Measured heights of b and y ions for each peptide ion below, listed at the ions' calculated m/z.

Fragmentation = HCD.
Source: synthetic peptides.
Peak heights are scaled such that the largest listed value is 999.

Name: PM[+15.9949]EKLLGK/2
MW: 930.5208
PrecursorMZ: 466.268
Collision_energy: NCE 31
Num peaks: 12
147.113 830 y1
204.134 999 y2
245.095 739 b2
317.218 440 y3
374.138 346 b3
417.741 128 y7++
430.302 182 y4
558.397 167 y5
615.317 223 b5
687.440 846 y6
728.401 410 b6
834.475 637 y7

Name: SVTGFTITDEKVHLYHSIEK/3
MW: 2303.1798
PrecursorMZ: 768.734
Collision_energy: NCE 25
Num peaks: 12
147.113 112 y1
187.108 291 b2
288.155 115 b3
691.875 62 y11++
749.388 150 y12++
776.394 53 y6
799.912 266 y13++
856.454 185 y14++
906.978 453 y15++
980.512 181 y16++
1009.023 313 y17++
1059.547 999 y18++

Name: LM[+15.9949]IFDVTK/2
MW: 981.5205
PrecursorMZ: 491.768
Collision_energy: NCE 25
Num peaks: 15
147.113 52 y1
248.160 71 y2
261.127 332 b2
347.229 71 y3
361.708 5 y6++
374.211 76 b3
435.225 134 y7++
462.256 61 y4
521.279 7 b4
609.324 290 y5
636.306 27 b5
722.408 999 y6
735.375 14 b6
836.422 7 b7
869.444 207 y7

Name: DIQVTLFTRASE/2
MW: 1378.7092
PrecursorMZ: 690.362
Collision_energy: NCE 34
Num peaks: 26
148.060 148 y1
229.118 556 b2
235.092 148 y2
306.130 22 y3
355.677 4 y6++
357.177 999 b3
412.219 6 y7++
456.245 144 b4
462.231 140 y4
462.743 3 y8++
512.277 11 y9++
537.801 6 b9++
557.293 67 b5
563.278 294 y5
576.306 5 y10++
670.377 8 b6
710.347 621 y6
817.445 8 b7
823.431 373 y7
918.493 7 b8
924.479 975 y8
1023.547 429 y9
1074.594 42 b9
1145.631 25 b10
1151.605 115 y10
1232.663 10 b11

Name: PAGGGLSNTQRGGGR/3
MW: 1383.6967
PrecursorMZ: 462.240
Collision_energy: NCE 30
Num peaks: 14
169.097 111 b2
175.119 12 y1
226.119 23 b3
283.140 5 b4
346.183 19 y4
366.199 5 y7++
423.220 3 y8++
466.736 49 y9++
523.279 19 y10++
551.789 42 y11++
580.300 101 y12++
605.800 5 b14++
608.811 999 y13++
644.329 982 y14++

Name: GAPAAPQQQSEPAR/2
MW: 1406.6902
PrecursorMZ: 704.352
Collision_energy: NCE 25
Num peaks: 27
129.066 3 b2
175.119 9 y1
226.119 34 b3
297.156 78 b4
343.209 69 y3
368.193 307 b5
465.246 9 b6
472.251 14 y4
520.760 237 y9++
556.278 119 y10++
559.283 25 y5
591.797 2 y11++
593.304 11 b7
640.323 999 y12++
675.842 8 y13++
687.342 20 y6
721.363 13 b8
815.401 25 y7
849.421 11 b9
936.453 3 b10
943.459 15 y8
1040.512 634 y9
1065.496 31 b11
1111.549 88 y10
1182.586 27 y11
1233.586 2 b13
1279.639 8 y12

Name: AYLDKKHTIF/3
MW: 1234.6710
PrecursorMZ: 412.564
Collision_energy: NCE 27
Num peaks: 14
166.086 627 y1
235.108 252 b2
279.170 71 y2
380.218 11 y3
387.237 208 y6++
444.751 174 y7++
479.261 69 b8++
501.293 999 y8++
517.277 75 y4
535.803 118 b9++
582.824 568 y9++
645.372 53 y5
773.467 53 y6
888.494 110 y7

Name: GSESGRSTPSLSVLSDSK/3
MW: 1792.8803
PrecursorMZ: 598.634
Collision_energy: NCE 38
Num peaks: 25
145.061 180 b2
147.113 186 y1
234.145 999 y2
274.103 18 b3
349.172 298 y3
381.672 16 b8++
430.199 49 b9++
436.204 782 y4
473.715 43 b10++
516.782 18 y10++
549.288 938 y5
574.258 82 b6
648.356 312 y6
661.290 66 b7
717.383 128 y14++
735.388 779 y7
760.899 164 y15++
762.338 320 b8
825.421 71 y16++
848.472 197 y8
935.504 157 y9
946.422 348 b10
1032.557 138 y10
1059.506 45 b11
1146.539 62 b12

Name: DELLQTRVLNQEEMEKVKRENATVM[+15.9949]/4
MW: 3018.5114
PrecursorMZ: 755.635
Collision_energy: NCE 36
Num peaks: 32
166.053 425 y1
245.077 999 b2
265.122 142 y2
358.161 274 b3
366.169 12 y3
428.730 25 b7++
471.245 32 b4
478.264 8 b8++
532.282 10 y9++
596.329 26 y10++
660.851 11 y11++
700.351 20 b6
720.378 14 b12++
726.371 30 y12++
728.716 13 b18+++
774.063 13 y19+++
780.750 41 b19+++
790.892 24 y13++
807.746 46 y20+++
823.764 54 b20+++
836.393 36 y7
850.432 159 y21+++
855.413 26 y14++
856.452 48 b7
888.127 127 y22+++
925.821 78 y23+++
955.521 28 b8
964.488 41 y8
976.464 25 y16++
1063.556 39 y9
1182.648 16 b10
1191.651 37 y10

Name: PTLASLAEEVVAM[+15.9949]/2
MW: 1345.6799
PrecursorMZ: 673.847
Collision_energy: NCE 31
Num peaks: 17
166.053 710 y1
199.108 32 b2
237.090 999 y2
312.192 47 b3
336.159 201 y3
383.229 95 b4
435.227 42 y4
470.261 60 b5
564.270 15 y5
583.345 82 b6
654.382 100 b7
693.312 8 y6
783.425 103 b8
912.467 349 b9
1011.536 247 b10
1110.604 48 b11
1181.641 13 b12